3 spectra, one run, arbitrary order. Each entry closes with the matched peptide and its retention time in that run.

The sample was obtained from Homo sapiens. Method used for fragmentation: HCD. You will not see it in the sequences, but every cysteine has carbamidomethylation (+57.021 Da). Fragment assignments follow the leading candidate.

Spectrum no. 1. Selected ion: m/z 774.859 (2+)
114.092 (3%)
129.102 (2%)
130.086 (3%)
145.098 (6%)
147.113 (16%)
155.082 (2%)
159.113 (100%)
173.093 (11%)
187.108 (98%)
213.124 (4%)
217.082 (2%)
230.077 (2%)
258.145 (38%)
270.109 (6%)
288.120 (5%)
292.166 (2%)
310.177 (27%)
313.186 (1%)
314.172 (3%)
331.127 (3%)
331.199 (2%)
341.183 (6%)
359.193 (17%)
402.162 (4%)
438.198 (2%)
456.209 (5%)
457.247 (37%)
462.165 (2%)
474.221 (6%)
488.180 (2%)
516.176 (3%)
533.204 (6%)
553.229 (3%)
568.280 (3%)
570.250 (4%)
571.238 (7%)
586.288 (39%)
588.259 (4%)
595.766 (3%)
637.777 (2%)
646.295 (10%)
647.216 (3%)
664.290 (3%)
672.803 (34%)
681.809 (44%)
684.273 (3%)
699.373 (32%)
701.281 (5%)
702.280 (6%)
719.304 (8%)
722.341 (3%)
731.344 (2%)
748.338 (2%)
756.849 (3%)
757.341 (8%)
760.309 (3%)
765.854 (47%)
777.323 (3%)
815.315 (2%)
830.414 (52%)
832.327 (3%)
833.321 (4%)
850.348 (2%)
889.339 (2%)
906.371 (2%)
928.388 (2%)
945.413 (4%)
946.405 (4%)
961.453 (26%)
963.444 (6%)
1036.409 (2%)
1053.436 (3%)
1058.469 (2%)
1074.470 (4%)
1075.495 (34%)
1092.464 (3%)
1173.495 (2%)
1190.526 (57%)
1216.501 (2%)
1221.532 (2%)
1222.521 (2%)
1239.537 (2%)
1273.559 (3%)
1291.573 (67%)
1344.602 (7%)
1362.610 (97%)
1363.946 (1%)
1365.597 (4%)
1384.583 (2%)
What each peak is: y1 +K (147.113) | y2 +Y (310.177) | y3 +F (457.247) | y4 +E (586.288) | y5 +L (699.373) | y6 +M (830.414) | y7 +M (961.453) | y8 +N (1075.495) | y9 +D (1190.526) | y9^2 (595.766) | y10 +T (1291.573) | y10^2 (646.295) | y11 +A (1362.610) | y11^2 (681.809) | y12^2 +V (731.344) | b2 +SV (187.108) | b3 +A (258.145) | b4 +T (359.193) | b5 +D (474.221) | b6 +N (588.259) | b7 +M (719.304) | b8 +M (850.348) | b10 +LE (1092.464) | b11 +F (1239.537) | y1-H2O (129.102) | y1-NH3 (130.086) | y2-H2O (292.166) | y4-H2O (568.280) | y8-NH3 (1058.469) | y9-NH3 (1173.495) | y10-H2O (1273.559) | y10-NH3^2 (637.777) | y11-H2O (1344.602) | y11-H2O^2 (672.803) | y12-H2O^2 (722.341) | b4-H2O (341.183) | b5-H2O (456.209) | b6-H2O (570.250) | b6-NH3 (571.238) | b7-NH3 (702.280) | b8-H2O (832.327) | b8-NH3 (833.321) | b9-H2O (945.413) | b9-NH3 (946.405) | b10-H2O (1074.470) | b11-H2O (1221.532) | b11-NH3 (1222.521) | b12-H2O (1384.583) | a2 (159.113) | a4 (331.199) | parent-H2O^2 (765.854) | internal AT-CO (145.098) | internal AT-H2O (155.082) | internal AT (173.093) | internal TD (217.082) | internal DN (230.077) | internal ATD-H2O (270.109) | internal ATD (288.120) | internal TDN (331.127) | internal ATDN (402.162) | internal TDNM (462.165)
Peptide call: SVATDNMMLEFYK - 0.99
RT (min): 53.9

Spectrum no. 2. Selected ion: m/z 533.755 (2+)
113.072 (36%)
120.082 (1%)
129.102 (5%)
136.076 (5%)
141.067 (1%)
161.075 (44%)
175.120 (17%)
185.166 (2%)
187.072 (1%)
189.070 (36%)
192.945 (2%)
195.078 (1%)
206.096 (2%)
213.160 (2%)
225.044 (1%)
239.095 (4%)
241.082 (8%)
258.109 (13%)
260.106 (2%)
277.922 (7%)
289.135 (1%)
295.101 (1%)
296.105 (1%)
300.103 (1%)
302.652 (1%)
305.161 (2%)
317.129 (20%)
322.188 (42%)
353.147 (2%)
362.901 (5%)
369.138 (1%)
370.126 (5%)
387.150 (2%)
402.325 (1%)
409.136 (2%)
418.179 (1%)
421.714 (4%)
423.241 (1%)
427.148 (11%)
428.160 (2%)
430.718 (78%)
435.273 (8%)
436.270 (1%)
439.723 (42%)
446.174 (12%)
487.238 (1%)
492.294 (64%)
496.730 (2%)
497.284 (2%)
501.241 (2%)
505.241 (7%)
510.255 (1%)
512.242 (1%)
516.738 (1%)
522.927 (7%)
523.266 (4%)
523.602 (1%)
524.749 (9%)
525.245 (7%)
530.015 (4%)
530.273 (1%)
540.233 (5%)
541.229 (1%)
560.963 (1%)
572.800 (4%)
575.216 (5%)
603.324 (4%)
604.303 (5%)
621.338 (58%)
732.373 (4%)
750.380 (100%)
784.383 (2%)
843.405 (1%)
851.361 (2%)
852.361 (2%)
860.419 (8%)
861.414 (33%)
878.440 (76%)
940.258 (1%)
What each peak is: y1 +R (175.120) | y2 +F (322.188) | y3 +L (435.273) | y4 +G (492.294) | y5 +E (621.338) | y6 +E (750.380) | y7 +Q (878.440) | y7^2 (439.723) | y8^2 +M (505.241) | b2 +GM (189.070) | b3 +Q (317.129) | b4 +E (446.174) | b5 +E (575.216) | y2-NH3 (305.161) | y5-H2O (603.324) | y6-H2O (732.373) | y7-NH3 (861.414) | y7-H2O^2 (430.718) | y8-NH3^2 (496.730) | b3-NH3 (300.103) | b4-H2O (428.160) | a2 (161.075) | a3 (289.135) | a4 (418.179) | parent-H2O^2 (524.749) | parent-NH3^2 (525.245) | internal EG (187.072) | internal QE (258.109) | internal MQ (260.106) | internal QEE (387.150) | immonium F (120.082)
Peptide call: GMQEEGLFR - 0.99
RT (min): 41.2

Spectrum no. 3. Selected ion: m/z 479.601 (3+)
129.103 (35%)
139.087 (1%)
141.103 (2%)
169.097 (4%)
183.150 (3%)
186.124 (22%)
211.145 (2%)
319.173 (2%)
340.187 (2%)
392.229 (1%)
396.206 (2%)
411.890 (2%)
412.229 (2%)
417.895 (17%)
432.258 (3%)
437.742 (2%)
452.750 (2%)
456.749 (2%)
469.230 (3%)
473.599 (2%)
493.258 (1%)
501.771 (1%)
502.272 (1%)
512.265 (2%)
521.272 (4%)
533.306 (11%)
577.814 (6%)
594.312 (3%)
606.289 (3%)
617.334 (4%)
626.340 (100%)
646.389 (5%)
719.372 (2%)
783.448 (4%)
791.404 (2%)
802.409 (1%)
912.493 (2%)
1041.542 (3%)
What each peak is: y3 +SGR (319.173) | y4 +I (432.258) | y5 +T (533.306) | y6 +L (646.389) | y7 +H (783.448) | y7^2 (392.229) | y8 +E (912.493) | y8^2 (456.749) | y9 +E (1041.542) | y9^2 (521.272) | y10^2 +L (577.814) | y11^2 +P (626.340) | y11^3 (417.895) | b2 +GK (186.124) | b7 (791.404) | b7^2 (396.206) | b8^2 +L (452.750) | y9-H2O^2 (512.265) | y11-H2O^2 (617.334) | b2-NH3 (169.097) | parent-H2O^3 (473.599) | internal PL-CO (183.150) | internal PL (211.145) | internal PLE (340.187) | internal PLEE (469.230) | internal PLEEH (606.289) | internal PLEEHL (719.372)
Peptide call: GKPLEEHLTISGR - 0.99
RT (min): 32.8